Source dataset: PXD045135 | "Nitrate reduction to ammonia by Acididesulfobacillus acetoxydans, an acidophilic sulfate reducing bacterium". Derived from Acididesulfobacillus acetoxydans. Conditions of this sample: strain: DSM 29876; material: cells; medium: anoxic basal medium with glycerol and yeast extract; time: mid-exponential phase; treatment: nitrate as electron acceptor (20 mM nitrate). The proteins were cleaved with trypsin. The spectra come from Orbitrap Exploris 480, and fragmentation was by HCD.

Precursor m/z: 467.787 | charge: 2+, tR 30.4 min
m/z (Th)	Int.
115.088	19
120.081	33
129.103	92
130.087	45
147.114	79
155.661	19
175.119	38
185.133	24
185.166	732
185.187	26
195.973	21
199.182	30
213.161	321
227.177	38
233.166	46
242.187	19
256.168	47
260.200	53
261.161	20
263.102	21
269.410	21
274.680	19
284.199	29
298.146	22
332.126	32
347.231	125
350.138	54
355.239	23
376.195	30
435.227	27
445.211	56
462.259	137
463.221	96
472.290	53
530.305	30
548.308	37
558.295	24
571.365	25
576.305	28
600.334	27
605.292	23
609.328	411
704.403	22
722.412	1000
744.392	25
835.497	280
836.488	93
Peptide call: VLLFDSLK
Posterior probability: 99%
Competing matches: -
Modified residues: none
Formula: C45H75N9O12
Monoisotopic mass: 933.5535 Da
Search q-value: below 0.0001
Protein match: Integrator complex subunit 11 (DEACI_2884, A0A8S0XZ37)
Residues: 90-97
Labelled peaks: 120.081 (imm. F) | 129.103 (y1-H2O) | 130.087 (y1-NH3) | 147.114 (y1) | 185.166 (a2) | 199.182 (int(LL-CO)) | 213.161 (b2) | 227.177 (int(LL)) | 233.166 (int(LF-CO)) | 242.187 (y2-H2O) | 260.200 (y2) | 261.161 (int(LF)) | 263.102 (int(FD)) | 332.126 (int(FDS-H2O)) | 347.231 (y3) | 350.138 (int(FDS)) | 462.259 (y4) | 463.221 (int(LFDS)) | 609.328 (y5) | 704.403 (y6-H2O) | 722.412 (y6) | 835.497 (y7)